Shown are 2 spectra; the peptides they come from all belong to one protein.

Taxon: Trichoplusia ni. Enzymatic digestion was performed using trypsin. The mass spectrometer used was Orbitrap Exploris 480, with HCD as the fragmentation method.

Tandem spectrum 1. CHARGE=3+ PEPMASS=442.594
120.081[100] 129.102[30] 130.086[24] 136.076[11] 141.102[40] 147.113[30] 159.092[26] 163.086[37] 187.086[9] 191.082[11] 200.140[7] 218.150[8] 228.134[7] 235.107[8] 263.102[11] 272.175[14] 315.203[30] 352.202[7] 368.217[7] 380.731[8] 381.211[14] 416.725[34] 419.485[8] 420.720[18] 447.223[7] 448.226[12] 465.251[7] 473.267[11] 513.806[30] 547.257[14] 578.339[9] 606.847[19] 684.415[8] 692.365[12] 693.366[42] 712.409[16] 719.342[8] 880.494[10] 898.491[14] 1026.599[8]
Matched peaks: y1 147.113, y2 218.150, y3 315.203, y9 1026.599, y9++ 513.806, y10++ 606.847, y1-H2O 129.102, y1-NH3 130.086, y2-H2O 200.140, a2 272.175, immonium W 159.092
Peptide call: LWNLQRTVPAK
ID confidence: near certain

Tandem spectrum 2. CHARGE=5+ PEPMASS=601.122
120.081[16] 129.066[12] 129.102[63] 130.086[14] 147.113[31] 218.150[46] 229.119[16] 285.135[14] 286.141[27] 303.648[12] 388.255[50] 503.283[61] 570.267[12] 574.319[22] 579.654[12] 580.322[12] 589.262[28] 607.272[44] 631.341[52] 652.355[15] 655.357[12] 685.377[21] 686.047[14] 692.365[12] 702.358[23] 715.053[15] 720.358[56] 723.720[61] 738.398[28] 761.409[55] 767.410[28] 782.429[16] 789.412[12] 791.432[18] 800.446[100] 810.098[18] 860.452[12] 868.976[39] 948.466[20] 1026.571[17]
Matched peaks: y1 147.113, y2 218.150, y4 388.255, y5 503.283, y6 574.319, y7 631.341, y9 789.412, y10 860.452, y16++ 800.446, y17++ 868.976, y17+++ 579.654, y19+++ 652.355, y20+++ 685.377, y21+++ 723.720, y22+++ 761.409, b5 607.272, b6 720.358, b8 948.466, b19+++ 738.398, b20+++ 767.410, b22+++ 810.098, y1-H2O 129.102, y1-NH3 130.086, b5-H2O 589.262, a6 692.365, internal AG 129.066, internal LD 229.119, internal FH 285.135, internal DVA 286.141, immonium F 120.081
Peptide call: KFDESILDVAFHPLRPYIASAGADGLAK
ID confidence: near certain

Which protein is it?
Striatin-3 (LOC113497250, A0A7E5VW16).

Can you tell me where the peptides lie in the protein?
LWNLQRTVPAK (401-411), KFDESILDVAFHPLRPYIASAGADGLAK (654-681).

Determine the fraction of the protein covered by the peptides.
Residues covered: 39; residues in the protein: 684; coverage: 6%.